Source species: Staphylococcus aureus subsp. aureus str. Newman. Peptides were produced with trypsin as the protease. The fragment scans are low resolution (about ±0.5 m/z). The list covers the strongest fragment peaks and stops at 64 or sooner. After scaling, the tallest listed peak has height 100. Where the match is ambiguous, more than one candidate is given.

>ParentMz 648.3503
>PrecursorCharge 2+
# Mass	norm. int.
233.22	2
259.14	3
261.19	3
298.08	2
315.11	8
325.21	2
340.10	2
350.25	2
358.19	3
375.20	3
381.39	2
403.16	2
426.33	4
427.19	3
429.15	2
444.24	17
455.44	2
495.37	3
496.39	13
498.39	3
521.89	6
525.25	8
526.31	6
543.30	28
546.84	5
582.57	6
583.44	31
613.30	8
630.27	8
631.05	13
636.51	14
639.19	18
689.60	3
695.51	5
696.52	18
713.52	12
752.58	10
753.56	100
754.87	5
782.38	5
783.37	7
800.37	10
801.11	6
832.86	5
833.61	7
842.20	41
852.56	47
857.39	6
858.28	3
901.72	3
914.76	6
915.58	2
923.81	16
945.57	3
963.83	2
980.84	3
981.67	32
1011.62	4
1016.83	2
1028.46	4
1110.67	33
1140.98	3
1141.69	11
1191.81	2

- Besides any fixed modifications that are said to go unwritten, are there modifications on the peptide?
  Yes, list a heavy SILAC label on K12.

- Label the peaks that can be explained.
  753.56 is y7, 852.56 is y8, 1110.67 is y10, 981.67 is y9, 583.44 is y5, 543.30 is b5, 639.19 is prec-H2O++, 696.52 is y6, 444.24 is b4, 496.39 is y4, 713.52 is b7, 1141.69 is b11, 800.37 is b8, 525.25 is b5-H2O, 315.11 is b3, 783.37 is b8-NH3, 695.51 is b7-H2O, 782.38 is b8-H2O, 426.33 is b4-H2O, 1028.46 is b10, 1011.62 is b10-NH3, 381.39 is y3, 298.08 is b3-NH3

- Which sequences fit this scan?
  NAEEVGLSDIIK(+8) (prob. 99%)

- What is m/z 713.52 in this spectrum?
  Ion b7 is the peak at m/z 713.52: the first 7 residues (NAEEVGL), charge 1+.

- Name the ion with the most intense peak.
  Ion y7 is the peak at m/z 753.56: the last 7 residues (GLSDIIK), charge 1+.

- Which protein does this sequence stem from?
  Uncharacterized protein (NWMN_1354, A0A0H3KCS1), residues 269 to 280.